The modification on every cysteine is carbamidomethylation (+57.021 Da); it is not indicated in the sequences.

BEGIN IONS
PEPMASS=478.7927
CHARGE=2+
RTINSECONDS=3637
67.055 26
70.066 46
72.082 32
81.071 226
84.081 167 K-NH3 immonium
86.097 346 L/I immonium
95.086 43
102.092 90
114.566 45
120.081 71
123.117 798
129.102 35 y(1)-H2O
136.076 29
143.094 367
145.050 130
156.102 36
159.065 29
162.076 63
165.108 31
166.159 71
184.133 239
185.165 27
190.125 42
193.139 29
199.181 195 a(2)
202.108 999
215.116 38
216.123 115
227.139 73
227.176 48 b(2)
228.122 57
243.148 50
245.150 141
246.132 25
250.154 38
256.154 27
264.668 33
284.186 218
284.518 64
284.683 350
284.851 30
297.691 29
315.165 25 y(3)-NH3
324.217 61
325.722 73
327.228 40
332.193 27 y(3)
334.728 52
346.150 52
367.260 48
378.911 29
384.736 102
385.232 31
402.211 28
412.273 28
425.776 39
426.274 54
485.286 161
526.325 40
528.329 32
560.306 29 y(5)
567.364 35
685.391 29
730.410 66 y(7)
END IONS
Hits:
- LLGILDQGK [probable]
Elemental formula: C43H77N11O13
Theoretical neutral mass: 955.5702 Da
Precursor mass error: +0.6 ppm
Backbone bonds with an ion: 3 of 8
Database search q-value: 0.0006
Precursor neutral mass: 955.571 Da
Stretches of unproven order: G3-I4, L5-D6, Q7-K9

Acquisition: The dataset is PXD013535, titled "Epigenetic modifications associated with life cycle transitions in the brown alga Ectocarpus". Sample origin: Ectocarpus siliculosus. Recorded for this sample: strain: Ec32; material: histones from isolated nuclei; extract: acid-extracted histones, SDS-PAGE gel band, protease digest. Proteins were cut into peptides with trypsin. Which instrument and fragmentation? Q Exactive HF-X and HCD.